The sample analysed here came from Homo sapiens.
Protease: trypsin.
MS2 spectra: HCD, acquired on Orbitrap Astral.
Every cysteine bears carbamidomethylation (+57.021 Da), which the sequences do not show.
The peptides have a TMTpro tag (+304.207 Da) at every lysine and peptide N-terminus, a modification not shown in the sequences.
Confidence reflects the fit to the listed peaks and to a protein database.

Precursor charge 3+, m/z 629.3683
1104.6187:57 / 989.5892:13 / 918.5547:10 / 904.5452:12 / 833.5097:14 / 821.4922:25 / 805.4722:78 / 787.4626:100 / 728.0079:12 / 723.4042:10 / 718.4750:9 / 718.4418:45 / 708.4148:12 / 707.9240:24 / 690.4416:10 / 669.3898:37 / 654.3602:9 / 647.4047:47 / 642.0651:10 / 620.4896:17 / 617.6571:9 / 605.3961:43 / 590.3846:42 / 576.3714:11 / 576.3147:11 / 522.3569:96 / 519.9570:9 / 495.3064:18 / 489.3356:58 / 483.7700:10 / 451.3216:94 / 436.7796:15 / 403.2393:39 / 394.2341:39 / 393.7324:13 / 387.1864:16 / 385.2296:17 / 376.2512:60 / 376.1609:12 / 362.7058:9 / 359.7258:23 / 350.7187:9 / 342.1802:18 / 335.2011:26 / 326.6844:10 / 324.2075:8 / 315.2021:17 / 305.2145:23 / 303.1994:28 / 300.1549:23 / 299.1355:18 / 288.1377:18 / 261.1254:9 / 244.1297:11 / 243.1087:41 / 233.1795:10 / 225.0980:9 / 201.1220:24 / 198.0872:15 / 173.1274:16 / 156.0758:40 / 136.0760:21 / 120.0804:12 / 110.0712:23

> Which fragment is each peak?
y1 451.3216, y2 522.3569, y3 669.3898, y3^2 335.2011, b1 376.2512, b2 489.3356, b3 590.3846, b4 647.4047, b5 718.4418, b6 805.4722, b7 918.5547, b8 989.5892, b9 1104.6187, y3-CH4SO 605.3961, y3-CH4SO^2 303.1994, y3-NH3^2 326.6844, y4-CH4SO 718.4750, y5-CH4SO 833.5097, y6-CH4SO 904.5452, y8-NH3^2 576.3147, b6-H2O 787.4626, a5 690.4416, int SL-CO 173.1274, int SL 201.1220, int IM[Oxidation] 261.1254, int LAD 300.1549, int SLAD 387.1864, intact tag 305.2145

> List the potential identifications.
AITGASLADIM[Oxidation]AK
Estimated probability: 0.99

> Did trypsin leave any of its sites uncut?
The peptide contains none.

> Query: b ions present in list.
b1, b2, b3, b4, b5, b6, b7, b8 and b9.

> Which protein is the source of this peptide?
Large ribosomal subunit protein eL24 (RPL24, P83731), residues 81 to 93.

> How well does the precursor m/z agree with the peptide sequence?
m/z (calc) = 629.3686; error = -0.5 ppm.